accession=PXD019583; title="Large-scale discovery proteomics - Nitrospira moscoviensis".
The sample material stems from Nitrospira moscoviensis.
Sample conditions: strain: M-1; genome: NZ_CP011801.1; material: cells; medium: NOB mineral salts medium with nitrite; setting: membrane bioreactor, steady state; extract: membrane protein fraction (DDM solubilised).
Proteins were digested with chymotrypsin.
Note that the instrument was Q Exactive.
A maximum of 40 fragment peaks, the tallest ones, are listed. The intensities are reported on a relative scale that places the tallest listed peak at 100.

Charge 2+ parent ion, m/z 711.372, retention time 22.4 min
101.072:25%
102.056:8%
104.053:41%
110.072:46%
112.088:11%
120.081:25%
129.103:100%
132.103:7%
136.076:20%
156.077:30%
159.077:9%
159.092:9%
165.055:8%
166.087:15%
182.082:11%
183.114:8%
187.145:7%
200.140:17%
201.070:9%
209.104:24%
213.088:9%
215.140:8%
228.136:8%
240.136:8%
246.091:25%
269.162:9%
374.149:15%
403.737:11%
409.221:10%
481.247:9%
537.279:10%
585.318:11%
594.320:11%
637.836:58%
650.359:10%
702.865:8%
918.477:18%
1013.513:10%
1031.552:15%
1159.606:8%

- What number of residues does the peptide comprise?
  Peptide length = 11 residues.

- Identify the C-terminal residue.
  Phenylalanine, written F.

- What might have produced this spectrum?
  {"MNQLERIQRSF": "99%"}

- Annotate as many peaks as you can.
  166.087 [y1] | 409.221 [y3] | 537.279 [y4] | 650.359 [y5] | 403.737 [y6++] | 246.091 [b2] | 374.149 [b3] | 1013.513 [b8] | 585.318 [b9++] | 918.477 [y7-NH3] | 1031.552 [y8-NH3] | 1159.606 [y9-NH3] | 702.865 [precursor-NH3++] | 101.072 [imm(Q)] | 102.056 [imm(E)] | 104.053 [imm(M)] | 112.088 [imm(R-NH3)] | 120.081 [imm(F)]

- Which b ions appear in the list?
  b2, b3, b8 and b9.

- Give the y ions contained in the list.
  y1, y3, y4, y5 and y6.

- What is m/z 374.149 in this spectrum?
  The peak at m/z 374.149 is the ion b3, which here means the first 3 residues (MNQ), charge 1+.